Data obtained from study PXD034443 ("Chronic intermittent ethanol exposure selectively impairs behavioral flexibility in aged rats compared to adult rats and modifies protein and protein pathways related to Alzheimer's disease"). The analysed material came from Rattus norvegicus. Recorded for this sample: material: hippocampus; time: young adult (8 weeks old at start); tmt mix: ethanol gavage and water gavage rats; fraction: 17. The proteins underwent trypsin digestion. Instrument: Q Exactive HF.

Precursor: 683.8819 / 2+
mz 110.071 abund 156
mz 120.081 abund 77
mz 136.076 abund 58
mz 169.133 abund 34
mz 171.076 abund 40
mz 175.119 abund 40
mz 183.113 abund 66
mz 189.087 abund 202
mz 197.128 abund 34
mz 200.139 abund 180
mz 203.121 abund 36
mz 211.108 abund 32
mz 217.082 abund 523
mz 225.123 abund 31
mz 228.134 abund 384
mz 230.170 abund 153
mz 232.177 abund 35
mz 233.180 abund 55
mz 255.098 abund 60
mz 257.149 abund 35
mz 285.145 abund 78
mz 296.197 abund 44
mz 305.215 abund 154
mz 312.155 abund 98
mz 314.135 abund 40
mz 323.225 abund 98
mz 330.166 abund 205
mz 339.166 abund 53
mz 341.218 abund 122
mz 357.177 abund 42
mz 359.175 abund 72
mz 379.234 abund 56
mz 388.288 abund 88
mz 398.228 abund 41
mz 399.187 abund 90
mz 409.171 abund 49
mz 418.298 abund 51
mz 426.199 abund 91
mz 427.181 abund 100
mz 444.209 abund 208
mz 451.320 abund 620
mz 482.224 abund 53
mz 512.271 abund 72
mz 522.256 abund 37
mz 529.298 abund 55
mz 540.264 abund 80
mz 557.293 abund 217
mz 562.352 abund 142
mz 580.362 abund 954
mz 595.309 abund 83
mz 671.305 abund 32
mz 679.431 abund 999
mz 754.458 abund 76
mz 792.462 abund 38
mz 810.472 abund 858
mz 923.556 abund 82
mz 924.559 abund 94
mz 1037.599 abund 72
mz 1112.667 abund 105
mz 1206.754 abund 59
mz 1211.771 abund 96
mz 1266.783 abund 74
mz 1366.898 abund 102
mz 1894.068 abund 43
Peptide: SELNLMVEK[+304.2071]
Estimated probability: 99%
Runners-up: none
Theoretical neutral mass: 1365.7498 Da; Bond coverage: 7 of 8; Protein's organism: Rattus norvegicus; Order not shown by the fragments: S1-E2
Interpreted peaks:
ion	m/z
a2	189.087
int LN-CO	200.139
b2	217.082
int LN	228.134
intact tag	305.215
b3-H2O	312.155
b3	330.166
int ELN-H2O	339.166
int LNL	341.218
int ELN	357.177
int NLM	359.175
b4-H2O	426.199
b4-NH3	427.181
b4	444.209
y1	451.320
a5	529.298
b5-NH3	540.264
b5	557.293
y2-H2O	562.352
y2	580.362
b6-NH3	671.305
y3	679.431
y4-H2O	792.462
y4	810.472
y5	923.556
y5 13C	924.559
y6	1037.599